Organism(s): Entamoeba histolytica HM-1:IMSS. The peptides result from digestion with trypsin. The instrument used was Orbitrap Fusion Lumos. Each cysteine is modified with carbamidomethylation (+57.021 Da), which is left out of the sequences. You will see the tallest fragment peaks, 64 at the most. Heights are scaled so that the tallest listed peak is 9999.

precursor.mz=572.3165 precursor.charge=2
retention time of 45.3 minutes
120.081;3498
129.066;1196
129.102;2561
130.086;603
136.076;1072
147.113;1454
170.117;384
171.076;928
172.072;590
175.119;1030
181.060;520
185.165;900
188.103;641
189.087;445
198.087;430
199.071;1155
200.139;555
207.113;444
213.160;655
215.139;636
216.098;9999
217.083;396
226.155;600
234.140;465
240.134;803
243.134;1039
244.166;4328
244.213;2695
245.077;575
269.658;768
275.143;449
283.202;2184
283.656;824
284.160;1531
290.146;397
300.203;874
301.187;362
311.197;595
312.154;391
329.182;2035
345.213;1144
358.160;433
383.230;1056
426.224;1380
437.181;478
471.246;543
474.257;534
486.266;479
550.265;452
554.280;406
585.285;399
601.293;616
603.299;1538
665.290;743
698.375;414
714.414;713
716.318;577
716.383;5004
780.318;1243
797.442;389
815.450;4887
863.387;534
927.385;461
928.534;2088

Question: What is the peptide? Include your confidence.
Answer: TNIVIEETPK
Est. probability: 99%

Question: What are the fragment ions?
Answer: 216.098 is b2; 716.383 is y6; 815.450 is y7; 244.166 is y2; 129.102 is y1-H2O; 928.534 is y8; 329.182 is b3; 603.299 is y5; 147.113 is y1; 199.071 is b2-NH3; 345.213 is y3; 243.134 is internal IE; 185.165 is internal IV-CO; 213.160 is internal IV; 188.103 is a2; 215.139 is internal IE-CO; 130.086 is y1-NH3; 226.155 is y2-H2O; 471.246 is internal VIEE; 474.257 is y4; 198.087 is b2-H2O; 698.375 is y6-H2O; 585.285 is y5-H2O; 312.154 is b3-NH3; 797.442 is y7-H2O; 301.187 is a3

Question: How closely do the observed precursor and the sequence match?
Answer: The computed m/z is 572.3164; the error is therefore +0.1 ppm.

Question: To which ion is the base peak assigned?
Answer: m/z 216.098 is identified as b2, representing the first 2 residues (TN), charge 1+.

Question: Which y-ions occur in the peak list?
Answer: y1, y2, y3, y4, y5, y6, y7 and y8.

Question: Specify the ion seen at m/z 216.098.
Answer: m/z 216.098, ion b2, the first 2 residues (TN), charge 1+.